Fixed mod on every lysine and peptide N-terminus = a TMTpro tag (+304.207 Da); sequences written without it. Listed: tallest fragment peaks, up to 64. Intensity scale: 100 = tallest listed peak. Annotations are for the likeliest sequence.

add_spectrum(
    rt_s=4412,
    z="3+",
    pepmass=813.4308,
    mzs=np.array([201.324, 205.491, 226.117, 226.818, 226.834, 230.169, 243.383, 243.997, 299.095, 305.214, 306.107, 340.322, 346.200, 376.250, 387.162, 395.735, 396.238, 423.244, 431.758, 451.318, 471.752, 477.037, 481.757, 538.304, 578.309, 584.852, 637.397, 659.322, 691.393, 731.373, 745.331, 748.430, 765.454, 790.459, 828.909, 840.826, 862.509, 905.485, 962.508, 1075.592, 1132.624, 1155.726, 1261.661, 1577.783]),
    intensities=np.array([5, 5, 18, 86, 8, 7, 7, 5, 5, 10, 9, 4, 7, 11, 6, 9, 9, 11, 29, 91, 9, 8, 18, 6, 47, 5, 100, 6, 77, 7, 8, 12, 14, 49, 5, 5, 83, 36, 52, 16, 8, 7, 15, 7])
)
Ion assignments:
- y1 +K, 451.318
- y2 +W, 637.397
- y3 +Q, 765.454
- y4 +P, 862.509
- y4++, 431.758
- b1 +A, 376.250
- b3 +SD, 578.309
- b4 +L, 691.393
- b5 +V, 790.459
- b6 +D, 905.485
- b7 +G, 962.508
- b8 +L, 1075.592
- b10 +GE, 1261.661
- y3-NH3, 748.430
- y4-NH3++, 423.244
- internal PQ, 226.117
- cleaved tag, 305.214
Interpretation: ASDLVDGLGESNNPQWK
Posterior probability: 99%
Close rivals: nothing close
Elemental formula: C94[13C]14H170N24[15N]4O35 | Calculated monoisotopic mass: 2437.2734 Da | Precursor error: -1.2 ppm | Explained intensity: 71% | Backbone bonds with an ion: 12 of 16 | Precursor neutral mass: 2437.271 Da | Residues the ladder does not order: S2-D3, G9-E10, S11-N13

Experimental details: Protease used: trypsin. Tandem mass spectra were obtained on Orbitrap Fusion Lumos.